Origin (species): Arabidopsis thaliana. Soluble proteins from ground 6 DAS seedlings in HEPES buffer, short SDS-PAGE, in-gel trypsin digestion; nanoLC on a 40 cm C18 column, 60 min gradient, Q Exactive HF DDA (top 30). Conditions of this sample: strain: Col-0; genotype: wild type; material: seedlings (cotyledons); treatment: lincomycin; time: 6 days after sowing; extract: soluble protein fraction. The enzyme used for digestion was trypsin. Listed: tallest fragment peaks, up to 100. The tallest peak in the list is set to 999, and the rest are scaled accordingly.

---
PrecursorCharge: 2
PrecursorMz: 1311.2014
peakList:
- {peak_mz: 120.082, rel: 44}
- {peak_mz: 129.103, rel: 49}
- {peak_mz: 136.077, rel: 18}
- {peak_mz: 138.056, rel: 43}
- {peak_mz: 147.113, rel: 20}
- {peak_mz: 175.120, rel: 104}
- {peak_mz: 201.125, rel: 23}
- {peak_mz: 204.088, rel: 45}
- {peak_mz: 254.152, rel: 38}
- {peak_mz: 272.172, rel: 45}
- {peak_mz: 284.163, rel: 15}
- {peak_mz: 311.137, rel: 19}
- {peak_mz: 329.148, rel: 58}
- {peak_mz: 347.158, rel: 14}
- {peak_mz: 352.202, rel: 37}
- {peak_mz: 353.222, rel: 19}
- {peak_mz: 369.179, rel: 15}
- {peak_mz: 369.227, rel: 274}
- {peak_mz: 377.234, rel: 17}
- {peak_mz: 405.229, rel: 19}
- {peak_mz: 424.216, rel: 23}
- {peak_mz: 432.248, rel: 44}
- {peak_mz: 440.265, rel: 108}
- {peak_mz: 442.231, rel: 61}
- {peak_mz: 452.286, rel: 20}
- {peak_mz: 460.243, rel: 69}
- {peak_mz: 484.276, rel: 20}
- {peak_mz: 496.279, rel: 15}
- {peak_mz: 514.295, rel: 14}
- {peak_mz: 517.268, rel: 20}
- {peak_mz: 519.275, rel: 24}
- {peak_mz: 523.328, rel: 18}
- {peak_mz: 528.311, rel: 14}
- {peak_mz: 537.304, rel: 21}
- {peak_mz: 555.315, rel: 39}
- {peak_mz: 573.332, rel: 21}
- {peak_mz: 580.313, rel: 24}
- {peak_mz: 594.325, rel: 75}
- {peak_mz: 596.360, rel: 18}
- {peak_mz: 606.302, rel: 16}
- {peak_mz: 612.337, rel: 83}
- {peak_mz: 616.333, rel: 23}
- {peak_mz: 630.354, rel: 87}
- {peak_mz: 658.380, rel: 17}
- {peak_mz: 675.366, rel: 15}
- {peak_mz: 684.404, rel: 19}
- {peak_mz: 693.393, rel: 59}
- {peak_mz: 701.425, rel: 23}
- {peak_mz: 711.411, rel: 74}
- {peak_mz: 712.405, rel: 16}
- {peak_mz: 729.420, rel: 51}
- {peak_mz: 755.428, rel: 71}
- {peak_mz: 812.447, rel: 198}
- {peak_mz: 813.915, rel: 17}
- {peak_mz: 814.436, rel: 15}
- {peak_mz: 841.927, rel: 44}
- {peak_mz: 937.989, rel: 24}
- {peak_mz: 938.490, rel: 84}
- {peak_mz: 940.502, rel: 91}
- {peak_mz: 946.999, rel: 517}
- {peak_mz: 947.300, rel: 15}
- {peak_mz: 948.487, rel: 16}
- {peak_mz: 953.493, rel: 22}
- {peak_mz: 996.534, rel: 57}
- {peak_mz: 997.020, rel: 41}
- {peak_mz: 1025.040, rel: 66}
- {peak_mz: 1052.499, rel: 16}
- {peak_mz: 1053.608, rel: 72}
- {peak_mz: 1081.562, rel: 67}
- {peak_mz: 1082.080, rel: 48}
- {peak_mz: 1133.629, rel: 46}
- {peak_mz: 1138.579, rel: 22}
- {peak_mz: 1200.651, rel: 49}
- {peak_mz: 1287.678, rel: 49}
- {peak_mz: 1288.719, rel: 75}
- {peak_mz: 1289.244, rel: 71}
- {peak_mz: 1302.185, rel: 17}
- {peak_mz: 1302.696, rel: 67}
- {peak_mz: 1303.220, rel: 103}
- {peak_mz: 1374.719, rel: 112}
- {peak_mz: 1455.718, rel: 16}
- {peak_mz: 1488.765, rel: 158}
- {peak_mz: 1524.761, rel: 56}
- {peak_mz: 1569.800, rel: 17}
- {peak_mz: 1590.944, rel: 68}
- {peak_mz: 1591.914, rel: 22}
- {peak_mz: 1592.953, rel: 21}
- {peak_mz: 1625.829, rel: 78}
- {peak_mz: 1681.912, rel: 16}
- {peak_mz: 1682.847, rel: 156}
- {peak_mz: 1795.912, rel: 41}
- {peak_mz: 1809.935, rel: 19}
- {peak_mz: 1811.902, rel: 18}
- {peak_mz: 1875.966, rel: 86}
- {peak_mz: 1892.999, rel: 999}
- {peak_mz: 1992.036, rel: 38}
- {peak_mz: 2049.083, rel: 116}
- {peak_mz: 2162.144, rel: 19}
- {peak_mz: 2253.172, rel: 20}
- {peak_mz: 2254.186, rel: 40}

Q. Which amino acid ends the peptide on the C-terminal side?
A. That is arginine (R).

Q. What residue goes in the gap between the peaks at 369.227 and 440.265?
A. With a residue mass of 71.037, alanine (A) matches the gap of 71.038.

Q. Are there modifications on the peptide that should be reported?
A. The answer is no.

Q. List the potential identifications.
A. ASTSLLGVPLGHNSSFLQGPAFAPPR
Chance of being right: 99%
Other candidates: none in contention

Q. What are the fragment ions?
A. F immonium (120.08), y1 (175.12), int(SL) (201.13), int(GVP) (254.15), y2 (272.17), b4-H2O (329.15), b4 (347.16), y3-NH3 (352.20), y3 (369.23), int(PLGH) (405.23), a5 (432.25), y4 (440.27), b5-H2O (442.23), b5 (460.24), b6-H2O (555.32), b6 (573.33), int(PLGHNS) (606.30), b7-H2O (612.34), b7 (630.35), y6 (658.38), a8 (701.43), b8-H2O (711.41), b8 (729.42), y7 (755.43), y8 (812.45), y16²⁺ (841.93), y18-H2O²⁺ (937.99), y18-NH3²⁺ (938.49), y9 (940.50), y18²⁺ (947.00), y19²⁺ (996.53), y20²⁺ (1025.04), y10 (1053.61), b12 (1133.63), y11 (1200.65), y12 (1287.68), parent-H2O²⁺ (1302.19), parent-NH3²⁺ (1302.70), y13 (1374.72), y14 (1488.77), y15 (1625.83), b17 (1681.91), y16 (1682.85), y17 (1795.91), b18 (1809.94), y18-NH3 (1875.97), y18 (1893.00), y19 (1992.04), y20 (2049.08), y21 (2162.14), b23 (2253.17), b23 isotope (2254.19)

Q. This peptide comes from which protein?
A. Arginase 1, mitochondrial (ARGAH1, P46637), residues 63 to 88.